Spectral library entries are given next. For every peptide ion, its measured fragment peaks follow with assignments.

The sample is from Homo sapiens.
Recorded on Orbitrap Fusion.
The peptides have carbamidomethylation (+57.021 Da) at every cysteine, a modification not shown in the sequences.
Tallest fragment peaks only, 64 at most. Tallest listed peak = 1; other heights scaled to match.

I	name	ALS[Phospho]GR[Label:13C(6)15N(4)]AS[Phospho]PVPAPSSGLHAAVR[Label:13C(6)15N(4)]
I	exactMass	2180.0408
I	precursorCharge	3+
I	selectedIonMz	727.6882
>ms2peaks
136.061 0.726 / 136.074 0.031 / 141.102 0.157 internal PA-CO / 152.056 0.389 / 157.096 0.045 internal PS-CO / 157.133 0.071 a2 /
161.059 0.043 / 169.097 0.110 internal PA / 169.133 0.046 / 185.092 0.034 internal PS / 185.127 0.098 b2 / 192.076 0.107 /
216.088 0.217 / 232.082 0.078 / 282.167 0.088 y5 2+ / 290.054 0.034 / 312.049 0.054 / 355.232 0.048 y3 /
393.236 0.127 / 410.736 0.063 y8 2+ / 426.268 0.100 y4 / 442.225 0.203 internal PSSGL / 454.253 0.029 y9 2+ / 456.223 0.047 b9-H3PO4 2+ /
459.241 0.027 / 491.215 0.077 / 493.774 0.078 y10-H2O 2+ / 502.275 0.052 / 502.779 1.000 y10 2+ / 504.749 0.037 b10-H3PO4 2+ /
538.295 0.065 y11 2+ / 563.328 0.171 y5 / 575.260 0.028 b5 / 586.823 0.257 y12 2+ / 617.339 0.172 / 618.333 0.062 /
657.344 0.028 / 663.028 0.054 / 663.354 0.037 / 669.037 0.029 / 676.410 0.027 y6 / 695.028 0.079 p-H3PO4 3+ /
699.317 0.048 / 715.315 0.167 b7-H3PO4 / 733.435 0.117 y7 / 785.463 0.090 / 803.459 0.029 / 813.459 0.218 /
820.462 0.156 y8 / 831.465 0.067 / 883.441 0.154 / 907.495 0.204 y9 / 911.435 0.352 b9-H3PO4 / 953.550 0.029 /
981.551 0.055 / 986.537 0.056 y10-H2O / 1004.550 0.674 y10 / 1009.418 0.129 b9 / 1051.533 0.031 / 1075.590 0.134 y11 /
1079.529 0.118 b11-H3PO4 / 1080.518 0.034 b11-H3PO4 isotope / 1172.638 0.294 y12 / 1177.497 0.027 b11
Est. probability: 0.99

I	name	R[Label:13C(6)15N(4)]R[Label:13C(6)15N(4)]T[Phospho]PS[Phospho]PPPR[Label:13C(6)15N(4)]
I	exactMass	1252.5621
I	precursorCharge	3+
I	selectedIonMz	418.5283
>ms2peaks
120.093 0.039 / 136.060 0.130 / 149.021 0.255 / 167.079 0.072 / 167.115 0.104 b2 2+ / 185.125 0.109 y1 /
194.635 0.081 / 195.110 0.028 internal PP / 203.640 0.147 / 208.132 0.063 / 208.632 0.677 b3-H3PO4 2+ / 238.643 0.136 y4 2+ /
243.623 0.152 / 244.151 0.036 / 248.614 0.030 b3-H2O 2+ / 257.158 0.111 b4-H3PO4 2+ / 257.620 0.367 b3 2+ / 264.154 0.042 /
265.055 0.029 internal PS[Phospho] / 270.191 0.040 / 272.168 0.038 / 282.176 0.104 y2 / 282.658 0.039 / 288.204 0.037 /
291.169 0.049 / 291.668 0.571 / 300.173 0.028 / 300.674 0.375 / 310.175 0.037 / 315.198 0.052 /
317.185 0.055 / 326.659 0.035 / 331.649 0.050 / 340.155 0.055 / 340.196 0.034 / 340.656 0.637 b5-H3PO4 2+ /
346.866 0.035 / 347.198 0.173 / 349.661 0.040 / 352.872 0.061 / 353.205 0.539 / 354.180 0.058 /
358.875 0.063 / 359.209 0.634 / 361.206 0.101 / 365.212 0.088 / 370.666 0.028 y6 2+ / 379.228 0.306 y3 /
379.859 0.045 / 385.529 0.034 / 385.864 0.203 p-H3PO4 3+ / 391.867 0.151 / 398.236 0.074 / 416.257 0.256 b3-H3PO4 /
458.258 0.073 / 475.277 0.046 / 476.278 1.000 y4 / 506.788 0.032 / 545.299 0.053 y5-H3PO4 / 555.280 0.044 /
573.293 0.221 / 642.350 0.235 y6-H3PO4 / 660.361 0.052 / 680.302 0.040 b5-H3PO4
Est. probability: 0.99